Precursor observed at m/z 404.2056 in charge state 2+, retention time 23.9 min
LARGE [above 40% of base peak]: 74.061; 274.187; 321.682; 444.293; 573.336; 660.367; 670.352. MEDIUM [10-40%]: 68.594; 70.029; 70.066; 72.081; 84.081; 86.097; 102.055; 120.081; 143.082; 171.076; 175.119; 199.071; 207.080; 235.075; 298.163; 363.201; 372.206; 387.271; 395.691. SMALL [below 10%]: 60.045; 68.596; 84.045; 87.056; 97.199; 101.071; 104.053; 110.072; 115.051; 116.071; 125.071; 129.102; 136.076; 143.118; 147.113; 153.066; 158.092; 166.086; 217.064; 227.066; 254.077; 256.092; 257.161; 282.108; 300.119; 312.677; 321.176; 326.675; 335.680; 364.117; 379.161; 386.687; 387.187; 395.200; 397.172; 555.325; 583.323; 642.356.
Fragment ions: y1 175.12; y2 274.19; y3 387.27; y4 444.29; y5 573.34; y6 660.37; b2 235.08; b3 364.12; y1-NH3 158.09; y2-NH3 257.16; y5-H2O 555.33; y6-H2O 642.36; y6-H2O(2+) 321.68; b2-CH4SO 171.08; b2-H2O 217.06; b3-CH4SO 300.12; a2 207.08; precursor-CH4SO(2+) 372.21; precursor-H2O(2+) 395.20; precursor-NH3(2+) 395.69; internal SEGI 387.19; immonium S 60.05; immonium V 72.08; immonium E-H2O 84.05; immonium L/I 86.10; immonium E 102.06; immonium M 104.05
Putative peptide: M[Oxidation]SEGIVR
Conf.: 99%
Also possible: none
Formula: C32H58N10O12S; Calculated monoisotopic mass: 806.3956 Da; Precursor mass error: +1.2 ppm; Explained intensity: 62%; Backbone bonds with an ion: 6 of 6; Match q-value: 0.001; Protein match: Protein unc-87 (unc-87, P37806); Residues: 333-339; Organism: Caenorhabditis elegans; Observed mass: 806.397 Da; Stretches of unproven order: none

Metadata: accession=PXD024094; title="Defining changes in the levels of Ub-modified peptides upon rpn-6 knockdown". Sample origin: Caenorhabditis elegans. Worms lysed in urea, trypsin digested, diGly (K-ε-GG) antibody enrichment of Ub-peptides, C18 StageTip cleanup, label-free LC-MS/MS on Q Exactive Plus. Conditions of this sample: material: whole worms; genotype: wild type; time: day 5 of adulthood; extract: diGly (K-ε-GG) peptide enrichment; treatment: vector RNAi (control). Proteins were proteolysed with trypsin. The fragmentation method was HCD.